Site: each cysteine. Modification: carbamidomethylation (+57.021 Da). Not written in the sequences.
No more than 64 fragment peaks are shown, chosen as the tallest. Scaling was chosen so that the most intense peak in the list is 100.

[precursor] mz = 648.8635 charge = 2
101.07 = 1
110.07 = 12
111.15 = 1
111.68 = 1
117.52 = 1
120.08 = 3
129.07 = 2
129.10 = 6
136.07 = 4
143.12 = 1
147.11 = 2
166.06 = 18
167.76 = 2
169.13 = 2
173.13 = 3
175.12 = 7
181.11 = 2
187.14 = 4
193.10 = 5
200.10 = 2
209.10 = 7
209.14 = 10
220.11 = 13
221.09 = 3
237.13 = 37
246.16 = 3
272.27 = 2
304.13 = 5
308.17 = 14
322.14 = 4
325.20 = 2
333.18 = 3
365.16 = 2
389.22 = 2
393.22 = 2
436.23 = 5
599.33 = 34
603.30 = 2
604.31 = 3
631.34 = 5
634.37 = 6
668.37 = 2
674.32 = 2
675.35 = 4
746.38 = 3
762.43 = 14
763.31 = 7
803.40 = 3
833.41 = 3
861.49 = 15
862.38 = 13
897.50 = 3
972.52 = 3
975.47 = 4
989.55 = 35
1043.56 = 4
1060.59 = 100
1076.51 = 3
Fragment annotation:
101.07: Q immonium
110.07: H immonium
120.08: F immonium
175.12: y1+
181.11: int. HA-CO
200.10: int. AQ
209.10: int. HA
209.14: a2+
237.13: b2+
246.16: y2+
308.17: b3+
389.22: int. QLF
393.22: y3+
436.23: b4+
599.33: y10++
634.37: y5+
762.43: y6+
861.49: y7+
972.52: y8-NH3+
989.55: y8+
1043.56: y9-NH3+
1060.59: y9+
Peptide matches:
#1 VHAQVQQLFAR (secure, 99%)
PTMs: none | Explained intensity: 69% | Backbone bonds with an ion: 9 of 10 | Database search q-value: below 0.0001 | Source protein: Stripes inner membrane complex protein (TGME49_267500, A0A125YWC0) | Location: 26-36 | Precursor neutral mass: 1295.712 Da

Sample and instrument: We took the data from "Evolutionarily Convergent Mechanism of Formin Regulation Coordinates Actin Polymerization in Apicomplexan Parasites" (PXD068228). The sample material stems from Toxoplasma gondii ME49. The sample: strain: ME49; extract: in-gel tryptic digest. Proteolysis was carried out with trypsin. Analysis was carried out on Orbitrap Eclipse.